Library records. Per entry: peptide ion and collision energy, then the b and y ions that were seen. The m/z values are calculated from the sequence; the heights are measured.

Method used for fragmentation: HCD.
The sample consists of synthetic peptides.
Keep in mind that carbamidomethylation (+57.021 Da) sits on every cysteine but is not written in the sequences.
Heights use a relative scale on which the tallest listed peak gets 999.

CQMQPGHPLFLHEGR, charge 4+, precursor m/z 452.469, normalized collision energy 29
add_peak(175.119, 126) [y1];
add_peak(232.140, 281) [y2];
add_peak(249.625, 274) [y4++];
add_peak(289.096, 417) [b2];
add_peak(306.167, 35) [y5++];
add_peak(323.515, 131) [y8+++];
add_peak(361.183, 557) [y3];
add_peak(369.202, 135) [y9+++];
add_peak(379.701, 187) [y6++];
add_peak(388.209, 31) [y10+++];
add_peak(420.137, 131) [b3];
add_peak(420.560, 453) [y11+++];
add_peak(436.243, 171) [y7++];
add_peak(484.769, 999) [y8++];
add_peak(498.242, 631) [y4];
add_peak(525.236, 41) [b9++];
add_peak(548.196, 144) [b4];
add_peak(553.299, 191) [y9++];
add_peak(581.809, 87) [y10++];
add_peak(611.326, 394) [y5];
add_peak(630.336, 811) [y11++];
add_peak(702.270, 41) [b6];
add_peak(758.394, 532) [y6];
add_peak(871.478, 144) [y7];
add_peak(968.531, 680) [y8]

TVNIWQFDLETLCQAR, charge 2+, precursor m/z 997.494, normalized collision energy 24
add_peak(175.119, 117) [y1];
add_peak(201.123, 120) [b2];
add_peak(246.156, 136) [y2];
add_peak(315.166, 999) [b3];
add_peak(374.215, 182) [y3];
add_peak(428.250, 896) [b4];
add_peak(534.245, 576) [y4];
add_peak(553.269, 7) [y9++];
add_peak(614.330, 382) [b5];
add_peak(647.329, 242) [y5];
add_peak(690.832, 9) [y11++];
add_peak(742.388, 238) [b6];
add_peak(748.377, 509) [y6];
add_peak(783.872, 193) [y12++];
add_peak(840.414, 36) [y13++];
add_peak(877.420, 458) [y7];
add_peak(889.457, 207) [b7];
add_peak(897.436, 129) [y14++];
add_peak(990.504, 277) [y8];
add_peak(1004.484, 88) [b8];
add_peak(1105.531, 583) [y9];
add_peak(1117.568, 73) [b9];
add_peak(1246.610, 62) [b10];
add_peak(1252.599, 854) [y10];
add_peak(1347.658, 34) [b11];
add_peak(1380.658, 602) [y11];
add_peak(1460.742, 11) [b12];
add_peak(1566.737, 485) [y12];
add_peak(1679.821, 34) [y13];
add_peak(1793.864, 22) [y14]

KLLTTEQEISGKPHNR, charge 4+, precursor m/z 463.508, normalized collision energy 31
add_peak(175.119, 131) [y1];
add_peak(262.140, 92) [y4++];
add_peak(303.507, 51) [y8+++];
add_peak(354.699, 147) [y6++];
add_peak(355.270, 99) [b3];
add_peak(398.215, 999) [y7++];
add_peak(454.757, 520) [y8++];
add_peak(456.318, 115) [b4];
add_peak(519.278, 393) [y9++];
add_peak(523.274, 916) [y4];
add_peak(557.366, 154) [b5];
add_peak(583.307, 178) [y10++];
add_peak(686.408, 210) [b6];
add_peak(698.352, 52) [y12++];
add_peak(708.390, 64) [y6];
add_peak(795.422, 141) [y7];
add_peak(814.467, 110) [b7];
add_peak(943.509, 99) [b8]

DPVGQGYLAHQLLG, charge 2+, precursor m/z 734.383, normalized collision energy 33
add_peak(189.123, 182) [y2];
add_peak(213.087, 999) [b2];
add_peak(302.207, 17) [y3];
add_peak(312.155, 740) [b3];
add_peak(369.177, 377) [b4];
add_peak(430.266, 50) [y4];
add_peak(497.235, 262) [b5];
add_peak(519.754, 162) [b10++];
add_peak(550.298, 28) [y10++];
add_peak(554.257, 90) [b6];
add_peak(567.325, 309) [y5];
add_peak(583.783, 664) [b11++];
add_peak(638.362, 123) [y6];
add_peak(640.325, 167) [b12++];
add_peak(676.870, 54) [y13++];
add_peak(696.867, 52) [b13++];
add_peak(717.320, 86) [b7];
add_peak(751.446, 75) [y7];
add_peak(830.404, 43) [b8];
add_peak(901.441, 78) [b9];
add_peak(914.509, 43) [y8];
add_peak(971.531, 204) [y9];
add_peak(1038.500, 82) [b10];
add_peak(1099.589, 38) [y10];
add_peak(1156.611, 376) [y11];
add_peak(1166.559, 52) [b11];
add_peak(1255.679, 73) [y12];
add_peak(1279.643, 33) [b12]

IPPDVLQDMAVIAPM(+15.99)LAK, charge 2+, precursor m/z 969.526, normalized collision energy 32
add_peak(147.113, 34) [y1];
add_peak(211.144, 201) [b2];
add_peak(218.150, 50) [y2];
add_peak(331.234, 34) [y3];
add_peak(423.224, 27) [b4];
add_peak(522.292, 208) [b5];
add_peak(575.322, 353) [y5];
add_peak(635.376, 69) [b6];
add_peak(646.359, 221) [y6];
add_peak(759.443, 127) [y7];
add_peak(763.435, 35) [b7];
add_peak(858.512, 50) [y8];
add_peak(864.457, 32) [y16++];
add_peak(878.462, 31) [b8];
add_peak(912.984, 999) [y17++];
add_peak(929.549, 63) [y9];
add_peak(1009.502, 22) [b9];
add_peak(1060.589, 58) [y10];
add_peak(1080.539, 46) [b10];
add_peak(1175.616, 89) [y11];
add_peak(1179.608, 194) [b11];
add_peak(1303.675, 102) [y12];
add_peak(1363.729, 38) [b13];
add_peak(1416.759, 83) [y13];
add_peak(1515.827, 27) [y14];
add_peak(1727.907, 182) [y16]

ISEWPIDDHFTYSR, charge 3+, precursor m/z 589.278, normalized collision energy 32
add_peak(175.119, 30) [y1];
add_peak(201.123, 113) [b2];
add_peak(262.151, 24) [y2];
add_peak(330.166, 40) [b3];
add_peak(405.698, 32) [y6++];
add_peak(425.214, 35) [y3];
add_peak(463.212, 40) [y7++];
add_peak(516.245, 19) [b4];
add_peak(520.725, 101) [y8++];
add_peak(526.262, 99) [y4];
add_peak(577.267, 101) [y9++];
add_peak(613.298, 3) [b5];
add_peak(625.794, 999) [y10++];
add_peak(673.330, 115) [y5];
add_peak(718.833, 151) [y11++];
add_peak(783.355, 13) [y12++];
add_peak(810.389, 123) [y6];
add_peak(826.871, 57) [y13++];
add_peak(925.416, 69) [y7];
add_peak(1040.443, 162) [y8];
add_peak(1153.527, 65) [y9];
add_peak(1250.580, 189) [y10];
add_peak(1436.659, 4) [y11]

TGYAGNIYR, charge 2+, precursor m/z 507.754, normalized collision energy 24
add_peak(159.076, 337) [b2];
add_peak(175.119, 182) [y1];
add_peak(322.140, 552) [b3];
add_peak(338.182, 142) [y2];
add_peak(347.188, 58) [y6++];
add_peak(393.177, 251) [b4];
add_peak(428.719, 513) [y7++];
add_peak(450.198, 45) [b5];
add_peak(457.230, 126) [y8++];
add_peak(565.309, 194) [y4];
add_peak(622.331, 910) [y5];
add_peak(693.368, 999) [y6];
add_peak(856.431, 273) [y7]

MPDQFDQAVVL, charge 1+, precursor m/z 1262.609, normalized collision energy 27
add_peak(344.127, 18) [b3];
add_peak(472.186, 158) [b4];
add_peak(619.254, 180) [b5];
add_peak(734.281, 415) [b6];
add_peak(862.340, 293) [b7];
add_peak(933.377, 674) [b8];
add_peak(1032.446, 999) [b9];
add_peak(1131.514, 559) [b10]

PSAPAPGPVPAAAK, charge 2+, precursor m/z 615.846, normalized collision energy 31
add_peak(147.113, 127) [y1];
add_peak(185.092, 205) [b2];
add_peak(218.150, 70) [y2];
add_peak(256.129, 449) [b3];
add_peak(289.187, 26) [y3];
add_peak(353.182, 93) [b4];
add_peak(404.240, 725) [y9++];
add_peak(424.219, 222) [b5];
add_peak(439.758, 65) [y10++];
add_peak(457.277, 363) [y5];
add_peak(488.285, 272) [y11++];
add_peak(521.272, 27) [b6];
add_peak(523.803, 174) [y12++];
add_peak(653.398, 71) [y7];
add_peak(710.420, 99) [y8];
add_peak(774.414, 73) [b9];
add_peak(807.472, 999) [y9];
add_peak(878.509, 143) [y10];
add_peak(975.562, 621) [y11];
add_peak(1046.599, 78) [y12];
add_peak(1133.631, 88) [y13]

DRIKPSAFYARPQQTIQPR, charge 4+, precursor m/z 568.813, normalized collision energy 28
add_peak(175.119, 28) [y1];
add_peak(272.135, 34) [b2];
add_peak(272.172, 50) [y2];
add_peak(305.687, 132) [b5++];
add_peak(349.203, 112) [b6++];
add_peak(384.722, 296) [b7++];
add_peak(385.219, 203) [b3];
add_peak(400.230, 65) [y3];
add_peak(435.743, 48) [y7++];
add_peak(435.907, 27) [b11+++];
add_peak(453.249, 43) [y11+++];
add_peak(458.256, 219) [b8++];
add_peak(484.270, 858) [y8++];
add_peak(502.272, 74) [y12+++];
add_peak(510.944, 25) [b13+++];
add_peak(513.314, 309) [y4];
add_peak(539.788, 63) [b9++];
add_peak(553.630, 50) [b14+++];
add_peak(562.320, 95) [y9++];
add_peak(575.306, 45) [b10++];
add_peak(587.313, 247) [y15+++];
add_peak(597.839, 594) [y10++];
add_peak(614.362, 60) [y5];
add_peak(679.370, 999) [y11++];
add_peak(752.905, 742) [y12++];
add_peak(768.436, 85) [b7];
add_peak(788.423, 238) [y13++];
add_peak(831.939, 167) [y14++];
add_peak(880.466, 65) [y15++]